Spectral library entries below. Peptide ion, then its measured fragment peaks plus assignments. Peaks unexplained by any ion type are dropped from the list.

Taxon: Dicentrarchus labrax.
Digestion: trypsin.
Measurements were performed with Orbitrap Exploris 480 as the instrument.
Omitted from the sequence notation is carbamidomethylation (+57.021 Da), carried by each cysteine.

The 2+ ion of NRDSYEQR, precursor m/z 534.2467
    136.076 : 5 immonium Y
    157.109 : 3 y1-H2O
    158.092 : 12 y1-NH3
    175.119 : 54 y1
    254.125 : 20 b2-NH3
    271.152 : 12 b2
    285.167 : 4 y2-H2O
    286.151 : 13 y2-NH3
    303.178 : 100 y2
    369.153 : 5 b3-NH3
    386.179 : 19 b3
    432.220 : 9 y3
    456.185 : 3 b4-NH3
    468.715 : 4 y7-NH3(2+)
    473.210 : 8 b4
    477.226 : 4 y7(2+)
    525.244 : 14 prec-H2O(2+)
    525.735 : 93 prec-NH3(2+)
    595.283 : 9 y4
    608.279 : 9 a5
    619.249 : 3 b5-NH3
    636.274 : 25 b5
    682.316 : 35 y5
    737.322 : 25 a6
    748.290 : 8 b6-NH3
    765.317 : 92 b6
    779.333 : 7 y6-H2O
    797.343 : 48 y6
    865.381 : 8 a7
    876.358 : 3 b7-NH3
    893.377 : 25 b7
    936.422 : 5 y7-NH3
Match confidence: secure, 99%

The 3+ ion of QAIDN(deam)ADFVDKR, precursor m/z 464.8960
    120.081 : 91 immonium F
    157.133 : 19 internal AI-CO
    159.077 : 18 internal N(deam)A-CO
    172.107 : 18 a2
    175.119 : 57 y1
    182.093 : 24 b2-H2O
    183.077 : 12 b2-NH3
    185.129 : 10 internal AI
    187.072 : 11 internal N(deam)A
    200.103 : 11 b2
    201.123 : 11 internal ID-CO
    229.118 : 13 internal ID
    231.061 : 20 internal DN(deam)
    295.178 : 9 b3-H2O
    302.097 : 17 internal DN(deam)A
    303.214 : 100 y2
    332.693 : 27 y5(2+)
    390.205 : 22 y6(2+)
    417.125 : 10 internal DN(deam)AD
    418.242 : 44 y3
    425.725 : 36 y7(2+)
    458.892 : 16 prec-H2O(3+)
    459.228 : 17 prec-H2O(3+) iso1
    483.238 : 33 y8(2+)
    499.299 : 59 y4-H2O
    517.311 : 42 y4
    525.229 : 34 b5-H2O
    531.747 : 9 y9-H2O(2+)
    540.751 : 58 y9(2+)
    596.267 : 16 b6-H2O
    664.378 : 43 y5
    711.295 : 40 b7-H2O
    779.404 : 50 y6
    850.447 : 15 y7
    1080.506 : 13 y9
Match confidence: secure, 99%